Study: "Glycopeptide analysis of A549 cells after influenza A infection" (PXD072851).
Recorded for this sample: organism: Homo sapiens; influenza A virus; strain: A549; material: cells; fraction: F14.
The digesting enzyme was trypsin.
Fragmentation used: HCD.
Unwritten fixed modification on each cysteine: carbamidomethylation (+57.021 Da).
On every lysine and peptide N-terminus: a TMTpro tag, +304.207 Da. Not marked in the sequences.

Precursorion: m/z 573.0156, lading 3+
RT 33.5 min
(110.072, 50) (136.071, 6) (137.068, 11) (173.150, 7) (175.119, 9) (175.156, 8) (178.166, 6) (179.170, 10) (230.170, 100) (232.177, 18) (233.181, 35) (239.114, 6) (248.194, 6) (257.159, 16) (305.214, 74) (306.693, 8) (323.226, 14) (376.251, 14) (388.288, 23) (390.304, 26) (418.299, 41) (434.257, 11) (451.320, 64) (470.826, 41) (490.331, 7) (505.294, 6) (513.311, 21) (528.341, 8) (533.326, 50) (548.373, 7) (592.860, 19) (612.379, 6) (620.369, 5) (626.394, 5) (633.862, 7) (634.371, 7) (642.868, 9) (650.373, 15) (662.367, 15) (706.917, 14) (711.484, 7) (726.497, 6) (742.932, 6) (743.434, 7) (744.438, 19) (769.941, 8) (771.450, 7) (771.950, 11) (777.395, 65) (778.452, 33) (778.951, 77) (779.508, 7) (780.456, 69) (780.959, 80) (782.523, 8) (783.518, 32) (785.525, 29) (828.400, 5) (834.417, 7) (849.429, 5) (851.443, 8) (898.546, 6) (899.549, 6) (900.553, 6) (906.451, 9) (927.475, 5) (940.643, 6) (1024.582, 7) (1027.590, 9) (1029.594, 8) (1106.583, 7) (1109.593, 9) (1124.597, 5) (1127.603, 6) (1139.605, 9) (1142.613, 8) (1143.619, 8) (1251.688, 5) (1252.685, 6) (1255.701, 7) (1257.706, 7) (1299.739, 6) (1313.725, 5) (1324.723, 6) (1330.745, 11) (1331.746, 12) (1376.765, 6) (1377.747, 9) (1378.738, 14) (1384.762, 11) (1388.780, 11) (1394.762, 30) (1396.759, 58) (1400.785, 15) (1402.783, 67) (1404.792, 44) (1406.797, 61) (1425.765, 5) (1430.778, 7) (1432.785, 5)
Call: IDEDGKK (toss-up); or LDEDGKK (toss-up)
The sequence fits with Ile and with Leu.
Observed mass: 1716.025 Da
Assignments for the leading candidate: 305.21 [intact tag], 390.30 [a1+], 418.30 [b1+], 451.32 [y1+], 470.83 [y3++], 528.34 [y4++], 533.33 [b2+], 592.86 [y5++], 633.86 [b6++], 634.37 [a3+], 650.37 [y6++], 662.37 [b3+], 777.40 [b4+], 834.42 [b5+], 940.64 [y3+], 1299.74 [y6+]